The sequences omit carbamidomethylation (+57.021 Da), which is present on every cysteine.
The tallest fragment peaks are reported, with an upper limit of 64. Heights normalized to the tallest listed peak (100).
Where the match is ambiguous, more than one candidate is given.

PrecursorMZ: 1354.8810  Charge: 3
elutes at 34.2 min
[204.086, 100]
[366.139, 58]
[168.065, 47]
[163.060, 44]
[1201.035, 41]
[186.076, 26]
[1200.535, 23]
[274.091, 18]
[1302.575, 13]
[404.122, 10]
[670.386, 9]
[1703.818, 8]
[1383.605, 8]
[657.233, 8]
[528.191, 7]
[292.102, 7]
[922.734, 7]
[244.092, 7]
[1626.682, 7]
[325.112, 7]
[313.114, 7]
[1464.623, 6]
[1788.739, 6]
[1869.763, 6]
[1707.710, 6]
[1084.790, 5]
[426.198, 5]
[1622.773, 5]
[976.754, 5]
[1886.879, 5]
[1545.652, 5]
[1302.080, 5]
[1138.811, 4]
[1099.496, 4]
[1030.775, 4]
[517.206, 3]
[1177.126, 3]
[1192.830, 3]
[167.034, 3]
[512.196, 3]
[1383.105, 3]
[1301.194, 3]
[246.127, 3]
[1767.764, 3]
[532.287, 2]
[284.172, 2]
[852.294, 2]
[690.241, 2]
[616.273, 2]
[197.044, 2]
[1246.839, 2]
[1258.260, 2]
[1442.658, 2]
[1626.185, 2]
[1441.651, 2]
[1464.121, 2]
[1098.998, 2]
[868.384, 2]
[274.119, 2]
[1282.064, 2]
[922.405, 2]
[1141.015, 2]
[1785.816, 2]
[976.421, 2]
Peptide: DQCIVDDITYNVNDTFHK plus an N-glycan near 1865 Da; its composition is open, taking the precursor as the M+1 isotope peak (prob. 0.90)
Observed mass: 4061.621 Da
Fragment annotation:
284.172: y2
532.287: y4
244.092: b2
404.122: b3
517.206: b4
616.273: b5
168.065: HexNAc-2H2O oxonium
186.076: HexNAc-H2O oxonium
204.086: HexNAc oxonium
366.139: HexHexNAc oxonium
528.191: Hex2HexNAc oxonium
868.384: Y2³⁺
922.405: Y3³⁺
976.421: Y4³⁺
1098.998: Y0²⁺
1200.535: Y1²⁺
1302.080: Y2²⁺
1383.105: Y3²⁺
1464.121: Y4²⁺
246.127: int(CI-CO)
274.119: int(CI)
976.754: Y4³⁺ iso1
1099.496: Y0²⁺ iso1
1201.035: Y1²⁺ iso1
1302.575: Y2²⁺ iso1
1383.605: Y3²⁺ iso1
1464.623: Y4²⁺ iso1

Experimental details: Enzymatic digestion was performed using trypsin. For these spectra the fragmentation method was HCD.